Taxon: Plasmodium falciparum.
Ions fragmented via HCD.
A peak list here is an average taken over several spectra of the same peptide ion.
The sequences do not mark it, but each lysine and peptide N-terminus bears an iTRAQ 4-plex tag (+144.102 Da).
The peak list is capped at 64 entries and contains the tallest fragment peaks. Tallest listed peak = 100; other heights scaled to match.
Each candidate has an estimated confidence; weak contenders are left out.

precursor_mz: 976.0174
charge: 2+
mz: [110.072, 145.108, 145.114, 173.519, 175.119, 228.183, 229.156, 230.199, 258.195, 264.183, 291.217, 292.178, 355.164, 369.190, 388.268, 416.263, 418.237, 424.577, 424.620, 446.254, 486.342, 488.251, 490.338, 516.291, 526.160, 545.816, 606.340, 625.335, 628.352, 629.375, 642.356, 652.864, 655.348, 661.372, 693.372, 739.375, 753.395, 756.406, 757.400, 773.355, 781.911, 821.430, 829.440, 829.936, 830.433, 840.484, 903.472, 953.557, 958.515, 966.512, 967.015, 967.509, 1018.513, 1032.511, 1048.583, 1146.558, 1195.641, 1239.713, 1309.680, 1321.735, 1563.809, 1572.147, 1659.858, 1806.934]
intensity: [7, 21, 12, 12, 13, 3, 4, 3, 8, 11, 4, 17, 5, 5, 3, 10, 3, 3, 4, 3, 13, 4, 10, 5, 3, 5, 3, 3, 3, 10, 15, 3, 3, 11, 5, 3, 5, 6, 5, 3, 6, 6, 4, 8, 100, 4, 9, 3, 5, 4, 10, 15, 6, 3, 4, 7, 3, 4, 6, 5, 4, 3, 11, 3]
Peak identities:
- 145.108: cleaved tag
- 175.119: y1
- 264.183: a1
- 292.178: b1
- 355.164: internal PEQ
- 416.263: y3
- 446.254: b3
- 516.291: internal KNE
- 625.335: y5-NH3
- 628.352: internal PGSKN
- 642.356: y5
- 655.348: b9 2+
- 739.375: y6-NH3
- 753.395: y11 2+
- 756.406: y6
- 757.400: internal PGSKNE
- 781.911: y12 2+
- 821.430: y13-H2O 2+
- 830.433: y13 2+
- 903.472: y7
- 967.015: precursor-H2O 2+
- 967.509: precursor-NH3 2+
- 1032.511: y8
- 1048.583: b7
- 1146.558: y9
- 1195.641: b8
- 1309.680: b9
- 1659.858: y13
Peptide: FPGSKNEFNPEQLR
ID confidence: near certain, 99%
Next best: -
Matched intensity: 61%; Backbone bonds with an ion: 10 of 13; Residues whose order the peaks leave open: S4-K5, P10-E11, Q12-L13